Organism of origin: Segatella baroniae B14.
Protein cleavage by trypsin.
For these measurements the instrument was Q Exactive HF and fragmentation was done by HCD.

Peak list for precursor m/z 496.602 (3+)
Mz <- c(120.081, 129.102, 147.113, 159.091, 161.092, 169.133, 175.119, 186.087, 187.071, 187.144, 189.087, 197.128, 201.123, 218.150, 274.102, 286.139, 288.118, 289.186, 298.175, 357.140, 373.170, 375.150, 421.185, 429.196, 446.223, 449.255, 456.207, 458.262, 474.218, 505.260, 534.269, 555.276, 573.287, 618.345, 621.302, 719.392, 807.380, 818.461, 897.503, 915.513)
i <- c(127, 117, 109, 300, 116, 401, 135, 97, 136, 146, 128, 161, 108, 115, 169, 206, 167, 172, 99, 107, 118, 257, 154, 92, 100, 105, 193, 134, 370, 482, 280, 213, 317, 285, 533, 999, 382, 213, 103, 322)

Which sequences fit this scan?
TSGEVVPVTLSEAAK (confidence 99%)

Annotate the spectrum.
y1 at 147.113, y2 at 218.150, y3 at 289.186, y5 at 505.260, y6 at 618.345, y7 at 719.392, y8 at 818.461, y9 at 915.513, y9(2+) at 458.262, b2 at 189.087, b4 at 375.150, b5 at 474.218, b6 at 573.287, y1-18 at 129.102, y2-17 at 201.123, y9-18 at 897.503, y9-18(2+) at 449.255, b4-18 at 357.140, b5-18 at 456.207, b6-18 at 555.276, a2 at 161.092, a5 at 446.223, int. VP-28 at 169.133, int. GE at 187.071, int. VP at 197.128, int. SGE at 274.102, int. GEV at 286.139, int. SEA at 288.118, int. PVT at 298.175, int. SGEV at 373.170
Likely interfering peptide: ANWSLMDR (2+), giving y1 at 175.119, b2 at 186.087, y3 at 421.185, y4 at 534.269, y5 at 621.302, y6 at 807.380